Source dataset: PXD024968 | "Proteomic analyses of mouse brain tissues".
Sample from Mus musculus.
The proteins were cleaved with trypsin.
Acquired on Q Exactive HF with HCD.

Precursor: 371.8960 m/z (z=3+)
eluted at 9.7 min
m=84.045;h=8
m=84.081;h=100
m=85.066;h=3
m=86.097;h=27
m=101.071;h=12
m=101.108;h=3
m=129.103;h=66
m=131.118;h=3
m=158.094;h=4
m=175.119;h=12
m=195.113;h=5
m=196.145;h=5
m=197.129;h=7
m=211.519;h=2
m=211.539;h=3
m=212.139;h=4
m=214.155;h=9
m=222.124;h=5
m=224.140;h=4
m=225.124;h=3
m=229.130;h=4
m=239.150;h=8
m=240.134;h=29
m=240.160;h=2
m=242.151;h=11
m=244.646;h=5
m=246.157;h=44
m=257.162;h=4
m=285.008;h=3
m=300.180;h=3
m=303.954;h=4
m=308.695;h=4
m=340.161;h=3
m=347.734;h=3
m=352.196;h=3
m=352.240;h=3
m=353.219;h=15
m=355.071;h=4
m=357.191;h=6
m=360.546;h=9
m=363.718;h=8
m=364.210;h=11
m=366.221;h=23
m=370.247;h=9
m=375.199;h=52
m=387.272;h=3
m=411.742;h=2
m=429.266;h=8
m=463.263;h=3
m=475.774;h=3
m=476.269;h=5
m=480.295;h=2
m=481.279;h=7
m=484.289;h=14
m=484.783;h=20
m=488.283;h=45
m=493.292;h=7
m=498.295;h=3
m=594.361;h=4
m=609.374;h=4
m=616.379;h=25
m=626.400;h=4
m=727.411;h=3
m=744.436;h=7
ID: KQIQKLEAR
Chance of being right: 0.50
Other contenders: KQLQKLEAR (0.50)
I/L variants: identical fragment masses.
Precursor neutral mass: 1112.666 Da
Peak annotations (first sequence): 175.119 y1 | 246.157 y2 | 375.199 y3 | 488.283 y4 | 244.646 y4(2+) | 616.379 y5 | 308.695 y5(2+) | 744.436 y6 | 429.266 y7(2+) | 493.292 y8(2+) | 257.162 b2 | 370.247 b3 | 626.400 b5 | 158.094 y1-17 | 229.130 y2-17 | 357.191 y3-18 | 300.180 y5-17(2+) | 727.411 y6-17 | 363.718 y6-18(2+) | 364.210 y6-17(2+) | 484.289 y8-18(2+) | 484.783 y8-17(2+) | 239.150 b2-18 | 240.134 b2-17 | 352.240 b3-18 | 353.219 b3-17 | 480.295 b4-18 | 481.279 b4-17 | 609.374 b5-17 | 101.108 a1 | 366.221 p-17(3+) | 214.155 internal QI-28 | 242.151 internal QI | 84.045 imm(E-18) | 84.081 imm(K-17) | 86.097 imm(L/I) | 101.071 imm(Q)